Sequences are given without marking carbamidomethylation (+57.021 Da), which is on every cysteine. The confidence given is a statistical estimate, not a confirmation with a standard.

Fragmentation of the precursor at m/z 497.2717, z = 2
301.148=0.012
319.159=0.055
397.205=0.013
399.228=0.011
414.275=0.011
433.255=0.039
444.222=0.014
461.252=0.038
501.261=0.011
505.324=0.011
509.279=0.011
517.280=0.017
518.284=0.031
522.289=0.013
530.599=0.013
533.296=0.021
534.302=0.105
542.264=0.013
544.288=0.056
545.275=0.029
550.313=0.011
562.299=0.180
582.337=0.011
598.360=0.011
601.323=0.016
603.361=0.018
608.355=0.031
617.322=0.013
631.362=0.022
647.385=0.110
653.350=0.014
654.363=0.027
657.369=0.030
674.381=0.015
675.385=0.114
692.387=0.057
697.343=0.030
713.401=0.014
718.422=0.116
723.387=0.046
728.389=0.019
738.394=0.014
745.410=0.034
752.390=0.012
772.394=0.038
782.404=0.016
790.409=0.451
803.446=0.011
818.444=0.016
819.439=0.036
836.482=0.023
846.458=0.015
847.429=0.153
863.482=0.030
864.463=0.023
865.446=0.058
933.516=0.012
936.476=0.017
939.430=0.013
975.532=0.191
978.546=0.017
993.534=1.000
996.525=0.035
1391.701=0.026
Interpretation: [Formyl]-RLYTLDGK
Confidence in the match: 0.80
Measured neutral mass: 992.529 Da
Fragment ions:
301.148=0.012 y3-H2O
319.159=0.055 y3
397.205=0.013 unknown
399.228=0.011 unknown
414.275=0.011 unknown
433.255=0.039 a3
444.222=0.014 b3-NH3
461.252=0.038 b3
501.261=0.011 unknown
505.324=0.011 unknown
509.279=0.011 unknown
517.280=0.017 unknown
518.284=0.031 unknown
522.289=0.013 unknown
530.599=0.013 unknown
533.296=0.021 y5
534.302=0.105 a4
542.264=0.013 unknown
544.288=0.056 b4-H2O
545.275=0.029 b4-NH3
550.313=0.011 unknown
562.299=0.180 b4
582.337=0.011 unknown
598.360=0.011 unknown
601.323=0.016 unknown
603.361=0.018 unknown
608.355=0.031 unknown
617.322=0.013 unknown
631.362=0.022 unknown
647.385=0.110 a5
653.350=0.014 unknown
654.363=0.027 unknown
657.369=0.030 b5-H2O
674.381=0.015 unknown
675.385=0.114 b5
692.387=0.057 unknown
697.343=0.030 unknown
713.401=0.014 unknown
718.422=0.116 unknown
723.387=0.046 unknown
728.389=0.019 unknown
738.394=0.014 unknown
745.410=0.034 unknown
752.390=0.012 unknown
772.394=0.038 b6-H2O
782.404=0.016 unknown
790.409=0.451 b6
803.446=0.011 unknown
818.444=0.016 unknown
819.439=0.036 a7
836.482=0.023 unknown
846.458=0.015 unknown
847.429=0.153 b7
863.482=0.030 unknown
864.463=0.023 unknown
865.446=0.058 unknown
933.516=0.012 unknown
936.476=0.017 unknown
939.430=0.013 unknown
975.532=0.191 unknown
978.546=0.017 unknown
993.534=1.000 prec
996.525=0.035 unknown
1391.701=0.026 unknown

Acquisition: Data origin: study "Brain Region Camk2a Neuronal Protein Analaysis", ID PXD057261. In terms of species, the sample is from Mus musculus. Brain tissue sonicated in urea/SDS lysis buffer, lipid and nucleic acid removal, pre-clearing, enrichment of azide-labelled proteins on DBCO agarose beads, digestion, desalting; nanoElute C18 25 cm, 32 min gradient, timsTOF Pro DDA-PASEF. Recorded for this sample: extract: BONCAT-labelled protein enrichment (DBCO beads). Cleaved with trypsin. What were the spectra measured on? timsTOF Pro.